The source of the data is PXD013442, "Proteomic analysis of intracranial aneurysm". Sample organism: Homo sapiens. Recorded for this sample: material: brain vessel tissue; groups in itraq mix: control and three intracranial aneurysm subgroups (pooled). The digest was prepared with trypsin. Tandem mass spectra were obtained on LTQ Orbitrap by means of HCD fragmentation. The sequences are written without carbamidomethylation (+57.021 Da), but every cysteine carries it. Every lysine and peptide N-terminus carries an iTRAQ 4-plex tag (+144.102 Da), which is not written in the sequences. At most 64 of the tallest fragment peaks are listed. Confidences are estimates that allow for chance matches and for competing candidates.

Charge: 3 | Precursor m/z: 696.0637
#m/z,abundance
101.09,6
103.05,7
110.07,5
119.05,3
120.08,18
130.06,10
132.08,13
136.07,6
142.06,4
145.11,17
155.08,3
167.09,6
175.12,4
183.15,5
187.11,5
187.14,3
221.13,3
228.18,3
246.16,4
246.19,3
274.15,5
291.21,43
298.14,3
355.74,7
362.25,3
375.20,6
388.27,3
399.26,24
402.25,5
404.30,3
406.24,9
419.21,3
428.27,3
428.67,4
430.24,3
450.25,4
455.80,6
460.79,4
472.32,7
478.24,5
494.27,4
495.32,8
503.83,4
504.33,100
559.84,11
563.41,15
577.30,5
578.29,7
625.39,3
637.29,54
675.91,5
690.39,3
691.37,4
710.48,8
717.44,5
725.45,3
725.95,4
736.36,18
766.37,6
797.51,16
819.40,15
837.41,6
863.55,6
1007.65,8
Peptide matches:
1) ETFDVTLEPLSFKK [99%]
Mods: only the fixed ones
Mass error: -1.5 ppm
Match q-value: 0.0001
Observed mass: 2085.169 Da
Order taken from the database: F3-D4, L7-E8
Ion assignments:
* 504.33 = y6²⁺
* 637.29 = b4
* 291.21 = y1
* 399.26 = y4²⁺
* 120.08 = F immonium
* 736.36 = b5
* 145.11 = cleaved tag
* 797.51 = y4
* 563.41 = y2
* 819.40 = b6-H2O
* 559.84 = y7-H2O²⁺
* 495.32 = y6-H2O²⁺
* 1007.65 = y6
* 710.48 = y3
* 355.74 = y3²⁺
* 375.20 = b2
* 455.80 = y5²⁺
* 837.41 = b6
* 717.44 = PLSFK internal
* 675.91 = y9²⁺
* 274.15 = b1
* 246.16 = a1
* 725.95 = y10²⁺ 13C
* 494.27 = a3
* 725.45 = y10²⁺
* 690.39 = p-NH3³⁺
* 625.39 = y8²⁺